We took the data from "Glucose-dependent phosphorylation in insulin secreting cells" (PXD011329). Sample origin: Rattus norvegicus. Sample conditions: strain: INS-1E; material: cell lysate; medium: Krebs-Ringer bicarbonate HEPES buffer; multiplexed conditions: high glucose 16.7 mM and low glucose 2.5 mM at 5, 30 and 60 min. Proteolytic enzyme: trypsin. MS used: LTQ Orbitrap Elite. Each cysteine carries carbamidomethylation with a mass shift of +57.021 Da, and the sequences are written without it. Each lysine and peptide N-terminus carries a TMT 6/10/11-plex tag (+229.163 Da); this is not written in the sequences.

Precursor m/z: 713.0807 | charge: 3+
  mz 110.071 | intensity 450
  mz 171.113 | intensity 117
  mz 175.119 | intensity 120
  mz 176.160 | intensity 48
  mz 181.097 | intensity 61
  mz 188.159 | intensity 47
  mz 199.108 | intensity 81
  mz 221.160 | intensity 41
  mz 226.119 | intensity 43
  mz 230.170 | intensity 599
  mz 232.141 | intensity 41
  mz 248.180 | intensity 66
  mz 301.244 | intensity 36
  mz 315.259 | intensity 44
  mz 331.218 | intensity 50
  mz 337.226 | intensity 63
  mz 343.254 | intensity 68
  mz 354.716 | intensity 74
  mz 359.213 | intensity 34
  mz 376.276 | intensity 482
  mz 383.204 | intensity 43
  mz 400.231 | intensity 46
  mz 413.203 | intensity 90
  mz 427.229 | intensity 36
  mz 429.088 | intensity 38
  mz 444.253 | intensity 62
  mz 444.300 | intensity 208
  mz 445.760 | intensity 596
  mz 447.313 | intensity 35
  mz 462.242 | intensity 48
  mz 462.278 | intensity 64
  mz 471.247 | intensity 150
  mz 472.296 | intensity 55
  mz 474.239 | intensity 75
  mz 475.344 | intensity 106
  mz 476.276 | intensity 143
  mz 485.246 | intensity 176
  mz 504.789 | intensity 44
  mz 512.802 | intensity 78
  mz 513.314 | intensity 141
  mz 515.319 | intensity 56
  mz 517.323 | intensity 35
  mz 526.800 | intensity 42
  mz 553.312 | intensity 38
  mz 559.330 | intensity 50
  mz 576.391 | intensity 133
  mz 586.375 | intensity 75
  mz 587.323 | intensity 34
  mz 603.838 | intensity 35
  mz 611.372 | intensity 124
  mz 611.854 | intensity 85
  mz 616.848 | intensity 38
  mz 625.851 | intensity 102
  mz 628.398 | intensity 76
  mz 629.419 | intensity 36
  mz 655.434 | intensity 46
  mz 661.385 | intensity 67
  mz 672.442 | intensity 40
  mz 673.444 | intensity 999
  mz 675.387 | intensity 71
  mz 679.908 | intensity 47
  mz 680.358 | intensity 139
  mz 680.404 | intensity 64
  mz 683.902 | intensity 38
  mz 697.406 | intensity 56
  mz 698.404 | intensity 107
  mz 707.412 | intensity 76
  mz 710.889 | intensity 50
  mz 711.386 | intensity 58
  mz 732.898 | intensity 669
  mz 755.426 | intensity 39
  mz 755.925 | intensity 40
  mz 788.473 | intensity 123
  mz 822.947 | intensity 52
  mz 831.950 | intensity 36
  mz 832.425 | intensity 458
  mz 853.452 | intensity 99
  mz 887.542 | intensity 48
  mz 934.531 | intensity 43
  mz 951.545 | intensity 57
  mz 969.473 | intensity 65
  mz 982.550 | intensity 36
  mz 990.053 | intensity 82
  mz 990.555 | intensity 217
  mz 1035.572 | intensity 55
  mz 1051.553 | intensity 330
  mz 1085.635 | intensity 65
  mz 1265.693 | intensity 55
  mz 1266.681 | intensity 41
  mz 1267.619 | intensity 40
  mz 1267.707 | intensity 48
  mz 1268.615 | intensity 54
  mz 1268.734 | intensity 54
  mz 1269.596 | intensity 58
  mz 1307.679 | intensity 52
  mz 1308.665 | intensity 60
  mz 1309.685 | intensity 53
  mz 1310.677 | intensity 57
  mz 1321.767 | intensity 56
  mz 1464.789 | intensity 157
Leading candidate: LERPPETPTVDPTVK 0.99
Modified residues: only the fixed ones | Source protein: Chromodomain-helicase-DNA-binding protein 4 (Chd4, E9PU01) | Order not shown by the fragments: P4-E6, P8-T9
Peak labels: 230.170 is whole tag, 315.259 is a1, 337.226 is y4 2+, 343.254 is b1, 354.716 is b4-NH3 2+, 376.276 is y1, 383.204 is int(ERP), 413.203 is int(PTVD), 444.300 is a2, 472.296 is b2, 475.344 is y2, 476.276 is b6 2+, 526.800 is b7 2+, 576.391 is y3, 611.372 is b3-NH3, 616.848 is b9-H2O 2+, 625.851 is b9 2+, 628.398 is b3, 655.434 is y4-H2O, 673.444 is y4, 675.387 is b10 2+, 707.412 is parent-NH3 3+, 732.898 is b11 2+, 755.426 is y12 2+, 755.925 is y12 2+ isotope, 788.473 is y5, 822.947 is b13-H2O 2+, 831.950 is b13 2+, 887.542 is y6, 951.545 is b6, 1035.572 is b7-NH3, 1085.635 is y8, 1464.789 is b11